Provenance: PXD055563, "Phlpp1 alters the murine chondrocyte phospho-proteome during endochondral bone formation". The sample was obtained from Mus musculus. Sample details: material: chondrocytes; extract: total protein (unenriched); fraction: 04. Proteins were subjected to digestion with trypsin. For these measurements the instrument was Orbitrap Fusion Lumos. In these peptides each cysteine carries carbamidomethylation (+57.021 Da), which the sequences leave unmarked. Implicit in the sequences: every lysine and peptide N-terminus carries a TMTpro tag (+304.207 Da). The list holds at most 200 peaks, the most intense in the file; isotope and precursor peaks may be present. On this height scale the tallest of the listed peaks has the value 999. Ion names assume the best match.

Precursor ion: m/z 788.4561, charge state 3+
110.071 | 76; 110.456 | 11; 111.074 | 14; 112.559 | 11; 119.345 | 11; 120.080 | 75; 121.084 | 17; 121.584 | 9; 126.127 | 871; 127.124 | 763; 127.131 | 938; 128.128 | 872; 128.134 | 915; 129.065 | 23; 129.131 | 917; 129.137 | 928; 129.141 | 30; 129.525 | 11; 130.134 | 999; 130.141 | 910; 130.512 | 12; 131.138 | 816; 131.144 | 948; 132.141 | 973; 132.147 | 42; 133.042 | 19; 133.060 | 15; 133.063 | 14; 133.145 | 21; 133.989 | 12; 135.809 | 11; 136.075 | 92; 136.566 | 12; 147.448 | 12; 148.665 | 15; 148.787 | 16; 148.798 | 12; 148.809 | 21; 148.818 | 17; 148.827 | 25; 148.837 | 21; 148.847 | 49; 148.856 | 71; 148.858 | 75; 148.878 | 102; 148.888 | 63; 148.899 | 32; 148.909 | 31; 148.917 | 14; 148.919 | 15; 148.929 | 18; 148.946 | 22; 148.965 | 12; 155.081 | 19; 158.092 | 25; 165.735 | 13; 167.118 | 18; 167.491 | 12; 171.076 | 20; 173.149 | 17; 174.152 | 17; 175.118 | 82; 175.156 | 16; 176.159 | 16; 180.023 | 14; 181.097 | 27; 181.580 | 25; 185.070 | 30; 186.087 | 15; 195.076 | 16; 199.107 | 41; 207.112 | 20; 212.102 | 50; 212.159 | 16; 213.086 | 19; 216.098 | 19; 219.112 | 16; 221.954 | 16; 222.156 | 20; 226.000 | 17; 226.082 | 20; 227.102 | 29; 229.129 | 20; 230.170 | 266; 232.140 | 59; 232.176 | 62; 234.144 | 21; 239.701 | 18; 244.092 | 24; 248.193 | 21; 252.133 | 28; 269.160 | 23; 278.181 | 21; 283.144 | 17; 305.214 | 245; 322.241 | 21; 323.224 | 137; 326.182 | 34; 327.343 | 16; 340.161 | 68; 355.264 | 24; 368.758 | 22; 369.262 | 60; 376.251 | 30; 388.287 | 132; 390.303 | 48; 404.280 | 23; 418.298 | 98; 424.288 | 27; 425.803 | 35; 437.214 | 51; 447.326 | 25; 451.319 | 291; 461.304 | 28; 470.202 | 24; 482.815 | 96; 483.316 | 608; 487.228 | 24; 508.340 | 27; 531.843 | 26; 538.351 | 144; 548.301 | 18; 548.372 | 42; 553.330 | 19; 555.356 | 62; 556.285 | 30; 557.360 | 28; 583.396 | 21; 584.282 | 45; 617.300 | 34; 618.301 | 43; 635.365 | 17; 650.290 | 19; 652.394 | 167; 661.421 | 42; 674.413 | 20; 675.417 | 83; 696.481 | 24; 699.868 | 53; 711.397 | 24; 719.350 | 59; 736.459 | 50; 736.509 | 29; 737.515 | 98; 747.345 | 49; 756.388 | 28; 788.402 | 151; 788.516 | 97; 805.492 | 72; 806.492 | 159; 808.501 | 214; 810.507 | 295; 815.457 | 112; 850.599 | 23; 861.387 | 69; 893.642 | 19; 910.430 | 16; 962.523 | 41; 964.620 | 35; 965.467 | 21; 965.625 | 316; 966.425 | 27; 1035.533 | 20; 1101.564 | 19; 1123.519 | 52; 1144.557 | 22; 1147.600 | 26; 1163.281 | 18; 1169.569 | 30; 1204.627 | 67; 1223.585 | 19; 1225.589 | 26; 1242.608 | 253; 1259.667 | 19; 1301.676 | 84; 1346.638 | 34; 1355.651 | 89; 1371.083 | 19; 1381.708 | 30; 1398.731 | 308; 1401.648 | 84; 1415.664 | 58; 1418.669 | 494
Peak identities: imm(F) (120.08); imm(F) 13C (121.08); tag reporter (126.13); tag reporter (127.12); tag reporter (127.13); tag reporter (128.13); tag reporter (128.13); tag reporter (129.13); tag reporter (129.14); tag reporter (129.14); tag reporter (130.13); tag reporter (130.14); tag reporter (131.14); tag reporter (131.14); tag reporter (132.14); tag reporter (132.15); tag reporter (133.15); imm(Y) (136.08); internal-PGG (212.10); internal-PPG (252.13); cleaved tag (305.21); internal-PGGQ (340.16); b1++ (369.26); b2++ (425.80); internal-PPGGQ (437.21); y1 (451.32); b3++ (483.32); internal-PGGQF (487.23); b4++ (531.84); y2 (538.35); internal-PPGGQF (584.28); y3-NH3 (635.37); internal-PGGQFY (650.29); y3 (652.39); y10++ (699.87); b1 (737.52); y4 (815.46); b2 (850.60); y5 (962.52); b3 (965.63); y7 (1147.60); y8 (1204.63); y9 (1301.68); y10-NH3 (1381.71); y10 (1398.73)
Peptide: KLDPPGGQFYNSK
Conf.: firm
Mass error: -0.1 ppm
Explained intensity: 70%
Bonds covered: 11 of 12
Protein match: CD2 antigen cytoplasmic tail-binding protein 2 (Cd2bp2, Q9CWK3)
Position in protein: 322-334
Species: Mus musculus
Neutral mass: 2362.346 Da
Residues the ladder does not order: G7-Q8